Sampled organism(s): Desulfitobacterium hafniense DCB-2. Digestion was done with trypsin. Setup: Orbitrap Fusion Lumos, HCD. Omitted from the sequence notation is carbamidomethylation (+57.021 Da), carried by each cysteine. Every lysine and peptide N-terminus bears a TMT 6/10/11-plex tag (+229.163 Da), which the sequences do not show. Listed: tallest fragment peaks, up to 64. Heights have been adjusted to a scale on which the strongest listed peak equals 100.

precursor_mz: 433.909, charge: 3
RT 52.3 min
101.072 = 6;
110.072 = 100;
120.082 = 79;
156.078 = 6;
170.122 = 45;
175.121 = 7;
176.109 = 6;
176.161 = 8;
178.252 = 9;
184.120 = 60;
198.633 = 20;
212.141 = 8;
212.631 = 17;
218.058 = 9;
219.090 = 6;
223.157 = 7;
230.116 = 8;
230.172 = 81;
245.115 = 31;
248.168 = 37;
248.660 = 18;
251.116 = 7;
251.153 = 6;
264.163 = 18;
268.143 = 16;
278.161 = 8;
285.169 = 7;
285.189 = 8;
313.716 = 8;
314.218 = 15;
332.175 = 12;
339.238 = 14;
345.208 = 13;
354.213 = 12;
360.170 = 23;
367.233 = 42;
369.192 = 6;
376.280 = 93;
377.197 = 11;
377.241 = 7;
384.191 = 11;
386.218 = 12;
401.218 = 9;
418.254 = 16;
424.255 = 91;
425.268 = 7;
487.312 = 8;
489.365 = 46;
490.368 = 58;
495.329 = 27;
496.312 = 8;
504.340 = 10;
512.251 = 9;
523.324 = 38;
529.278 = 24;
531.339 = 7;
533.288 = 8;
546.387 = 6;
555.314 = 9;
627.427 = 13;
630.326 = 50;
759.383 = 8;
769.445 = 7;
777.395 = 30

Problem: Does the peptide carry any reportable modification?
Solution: None.

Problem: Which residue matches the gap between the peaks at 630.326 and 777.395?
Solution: With a residue mass of 147.068, phenylalanine (F) matches the gap of 147.069.

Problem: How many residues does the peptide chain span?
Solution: It has 9 residues.

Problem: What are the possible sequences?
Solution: HGVFTQRPE
Confidence in the match: 99%

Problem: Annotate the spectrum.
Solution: 110.07 imm(H); 424.26 b2; 230.17 cleaved tag; 120.08 imm(F); 184.12 b1(2+); 630.33 y5; 367.23 b1; 523.32 b3; 245.12 y2; 777.40 y6; 495.33 a3; 529.28 y4; 212.63 b2(2+); 339.24 a1; 386.22 internal TQR; 384.19 y3-NH3; 401.22 y3; 512.25 y4-NH3; 759.38 y6-H2O; 230.12 internal TQ; 533.29 internal FTQR; 285.17 internal QR; 101.07 imm(Q)